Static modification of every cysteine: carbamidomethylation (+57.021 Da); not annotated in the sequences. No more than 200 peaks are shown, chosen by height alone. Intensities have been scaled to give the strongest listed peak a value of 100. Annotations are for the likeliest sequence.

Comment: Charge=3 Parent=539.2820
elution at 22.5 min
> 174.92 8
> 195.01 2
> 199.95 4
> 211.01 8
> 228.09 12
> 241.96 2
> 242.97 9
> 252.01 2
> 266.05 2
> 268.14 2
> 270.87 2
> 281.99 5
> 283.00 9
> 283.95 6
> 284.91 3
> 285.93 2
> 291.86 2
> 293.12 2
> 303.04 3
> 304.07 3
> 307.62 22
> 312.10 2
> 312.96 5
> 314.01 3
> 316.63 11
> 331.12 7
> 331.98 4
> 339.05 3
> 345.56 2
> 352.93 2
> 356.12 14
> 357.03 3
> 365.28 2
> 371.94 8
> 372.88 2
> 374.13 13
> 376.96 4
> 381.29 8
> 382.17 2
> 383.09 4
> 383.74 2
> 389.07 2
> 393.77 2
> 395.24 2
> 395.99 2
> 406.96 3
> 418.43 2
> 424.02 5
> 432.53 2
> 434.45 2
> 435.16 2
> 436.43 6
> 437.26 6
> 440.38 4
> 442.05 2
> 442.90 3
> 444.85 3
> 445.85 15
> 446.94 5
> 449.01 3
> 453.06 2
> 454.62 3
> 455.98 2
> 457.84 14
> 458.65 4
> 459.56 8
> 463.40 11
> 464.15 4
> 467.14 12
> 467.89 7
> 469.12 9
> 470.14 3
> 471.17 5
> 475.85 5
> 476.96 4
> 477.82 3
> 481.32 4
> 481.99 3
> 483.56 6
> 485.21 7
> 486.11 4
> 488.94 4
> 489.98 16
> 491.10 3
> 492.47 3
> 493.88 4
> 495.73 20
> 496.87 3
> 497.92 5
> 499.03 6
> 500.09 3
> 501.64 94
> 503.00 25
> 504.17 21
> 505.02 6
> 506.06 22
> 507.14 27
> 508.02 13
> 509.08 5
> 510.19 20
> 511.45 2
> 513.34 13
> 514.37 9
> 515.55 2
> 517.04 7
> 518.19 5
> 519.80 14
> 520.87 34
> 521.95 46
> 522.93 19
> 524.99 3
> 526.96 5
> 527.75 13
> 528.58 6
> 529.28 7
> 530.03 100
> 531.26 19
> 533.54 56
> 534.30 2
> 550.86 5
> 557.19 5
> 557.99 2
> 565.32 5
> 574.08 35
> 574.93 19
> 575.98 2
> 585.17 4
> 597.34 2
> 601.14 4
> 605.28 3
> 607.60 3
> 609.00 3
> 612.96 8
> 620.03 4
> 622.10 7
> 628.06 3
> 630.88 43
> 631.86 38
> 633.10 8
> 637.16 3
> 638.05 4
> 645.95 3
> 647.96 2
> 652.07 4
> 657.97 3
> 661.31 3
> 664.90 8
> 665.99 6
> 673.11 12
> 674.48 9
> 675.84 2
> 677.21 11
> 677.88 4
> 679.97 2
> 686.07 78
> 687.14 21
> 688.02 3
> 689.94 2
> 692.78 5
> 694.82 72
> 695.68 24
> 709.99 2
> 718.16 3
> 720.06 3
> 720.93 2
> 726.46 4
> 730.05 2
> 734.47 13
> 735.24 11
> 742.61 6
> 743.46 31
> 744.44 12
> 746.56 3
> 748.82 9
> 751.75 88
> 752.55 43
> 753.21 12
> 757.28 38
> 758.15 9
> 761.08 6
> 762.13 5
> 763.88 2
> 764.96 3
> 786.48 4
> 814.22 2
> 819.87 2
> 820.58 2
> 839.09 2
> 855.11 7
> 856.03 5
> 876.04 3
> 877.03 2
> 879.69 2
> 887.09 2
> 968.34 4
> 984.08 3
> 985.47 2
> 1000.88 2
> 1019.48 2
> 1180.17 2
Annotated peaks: 174.92 [y1]; 374.13 [y3]; 316.63 [y5++]; 381.29 [y6++]; 445.85 [y7++]; 510.19 [y8++]; 574.08 [y9++]; 630.88 [y10++]; 694.82 [y11++]; 751.75 [y12++]; 228.09 [b2]; 356.12 [b3]; 469.12 [b4]; 597.34 [b5]; 726.46 [b6]; 211.01 [b2-NH3]; 612.96 [b10-H2O++]; 533.54 [precursor-H2O+++]; 357.03 [b3 M+1]; 470.14 [b4 M+1]
Sequences that fit: {"INQLKEEEEEAKR": "99%"}
Modifications: none | Calculated mass: 1614.8213 Da | Precursor mass error: +1.8 ppm | Explained intensity: 23% | Bond coverage: 10 of 12 | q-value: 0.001 | Observed mass: 1614.824 Da

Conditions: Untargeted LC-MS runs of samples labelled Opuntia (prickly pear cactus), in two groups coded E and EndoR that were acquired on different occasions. The protease used was trypsin. Tandem mass spectra were obtained by CID. Expect fragment mass errors of up to 0.5 m/z.